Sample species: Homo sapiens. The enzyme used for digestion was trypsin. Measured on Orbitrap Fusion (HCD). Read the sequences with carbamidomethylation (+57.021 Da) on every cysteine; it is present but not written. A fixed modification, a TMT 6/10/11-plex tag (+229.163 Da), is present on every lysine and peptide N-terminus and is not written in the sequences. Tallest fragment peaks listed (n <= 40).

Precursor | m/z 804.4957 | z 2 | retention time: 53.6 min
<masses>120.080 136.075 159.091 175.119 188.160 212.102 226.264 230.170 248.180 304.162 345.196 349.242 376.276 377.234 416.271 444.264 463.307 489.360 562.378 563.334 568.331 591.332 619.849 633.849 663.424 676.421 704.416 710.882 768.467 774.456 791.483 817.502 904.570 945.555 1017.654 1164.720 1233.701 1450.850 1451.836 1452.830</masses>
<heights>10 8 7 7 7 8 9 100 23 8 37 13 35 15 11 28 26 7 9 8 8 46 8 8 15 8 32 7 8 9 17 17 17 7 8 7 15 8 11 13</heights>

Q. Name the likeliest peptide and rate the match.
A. DVFIIQTVSK [0.90]

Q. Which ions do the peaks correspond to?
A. 376.276 (y1), 463.307 (y2), 562.378 (y3), 663.424 (y4), 791.483 (y5), 904.570 (y6), 1017.654 (y7), 1164.720 (y8), 345.196 (b1), 444.264 (b2), 591.332 (b3), 704.416 (b4), 817.502 (b5), 945.555 (b6), 774.456 (y5-NH3), 416.271 (a2), 563.334 (a3), 676.421 (a4), 120.080 (immonium F), 230.170 (whole tag)

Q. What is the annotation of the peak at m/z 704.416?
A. m/z 704.416 is labelled b4, which refers to the first 4 residues (DVFI), charge 1+.

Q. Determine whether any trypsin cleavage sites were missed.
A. None were missed.